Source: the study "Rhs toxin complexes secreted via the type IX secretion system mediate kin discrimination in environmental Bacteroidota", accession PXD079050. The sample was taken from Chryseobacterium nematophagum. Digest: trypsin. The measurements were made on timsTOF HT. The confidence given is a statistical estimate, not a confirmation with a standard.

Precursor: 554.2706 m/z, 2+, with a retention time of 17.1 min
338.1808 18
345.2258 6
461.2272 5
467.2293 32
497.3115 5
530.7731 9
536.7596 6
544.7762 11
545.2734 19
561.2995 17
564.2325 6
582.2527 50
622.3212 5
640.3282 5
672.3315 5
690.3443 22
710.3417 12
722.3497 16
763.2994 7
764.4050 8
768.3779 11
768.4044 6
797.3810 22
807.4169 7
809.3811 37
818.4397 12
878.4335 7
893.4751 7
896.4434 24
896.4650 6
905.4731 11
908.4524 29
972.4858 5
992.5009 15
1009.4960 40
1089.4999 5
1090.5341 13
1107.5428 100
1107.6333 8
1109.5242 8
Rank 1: DSSKETDGLR
Confidence: 90%
PTMs: none
Elemental formula: C43H74N14O20
Theoretical neutral mass: 1106.5204 Da
Share of listed intensity explained: 14%
Backbone bonds with an ion: 6 of 9
Observed mass: 1106.527 Da
Order taken from the database: T6-D7, G8-R10
Labelled peaks: 690.3443 -> y6 | 561.2995 -> y5 | 992.5009 -> y9 | 818.4397 -> y7 | 905.4731 -> y8 | 345.2258 -> y3 | 672.3315 -> y6-H2O